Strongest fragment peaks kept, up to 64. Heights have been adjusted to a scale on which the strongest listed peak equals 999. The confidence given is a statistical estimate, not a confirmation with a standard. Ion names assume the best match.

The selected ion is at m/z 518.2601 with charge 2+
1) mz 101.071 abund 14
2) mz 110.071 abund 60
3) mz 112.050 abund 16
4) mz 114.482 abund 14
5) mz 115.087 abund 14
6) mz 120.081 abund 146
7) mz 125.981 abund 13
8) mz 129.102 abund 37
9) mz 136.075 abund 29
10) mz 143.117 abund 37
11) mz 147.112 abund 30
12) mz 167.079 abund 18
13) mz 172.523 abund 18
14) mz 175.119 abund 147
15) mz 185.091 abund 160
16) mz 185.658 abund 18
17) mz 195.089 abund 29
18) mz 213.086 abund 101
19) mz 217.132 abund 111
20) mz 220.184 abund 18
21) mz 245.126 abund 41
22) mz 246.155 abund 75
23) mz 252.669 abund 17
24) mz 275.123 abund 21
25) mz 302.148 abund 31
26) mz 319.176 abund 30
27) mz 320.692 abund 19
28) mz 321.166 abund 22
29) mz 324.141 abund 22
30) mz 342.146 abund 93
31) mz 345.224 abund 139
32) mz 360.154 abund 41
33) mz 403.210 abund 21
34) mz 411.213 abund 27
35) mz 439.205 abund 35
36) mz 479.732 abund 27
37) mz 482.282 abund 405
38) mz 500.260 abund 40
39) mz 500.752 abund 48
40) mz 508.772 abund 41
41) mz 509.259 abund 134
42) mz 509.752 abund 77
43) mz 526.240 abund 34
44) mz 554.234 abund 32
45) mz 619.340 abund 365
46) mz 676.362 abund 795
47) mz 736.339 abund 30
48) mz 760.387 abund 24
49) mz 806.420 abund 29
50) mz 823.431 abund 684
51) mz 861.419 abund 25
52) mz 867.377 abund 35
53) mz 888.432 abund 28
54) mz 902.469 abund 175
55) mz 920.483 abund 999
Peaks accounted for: 175.119: y1 | 246.155: y2 | 345.224: y3 | 482.282: y4 | 619.340: y5 | 676.362: y6 | 823.431: y7 | 920.483: y8 | 213.086: b2 | 360.154: b3 | 554.234: b5 | 342.146: b3-H2O | 185.091: a2 | 526.240: a5 | 195.089: int. GH | 217.132: int. PF-CO | 245.126: int. PF | 275.123: int. HH | 302.148: int. PFG | 439.205: int. PFGH | 110.071: H immonium | 120.081: F immonium
Sequence: DPFGHHVAR (firm)
Formula: C46H66N16O12
Explained intensity: 80%
Observed mass: 1034.506 Da
Stretches of unproven order: none

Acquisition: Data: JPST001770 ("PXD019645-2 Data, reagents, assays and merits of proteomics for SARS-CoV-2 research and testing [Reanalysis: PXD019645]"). The digestion used trypsin. Spectrometer: Orbitrap Fusion Lumos.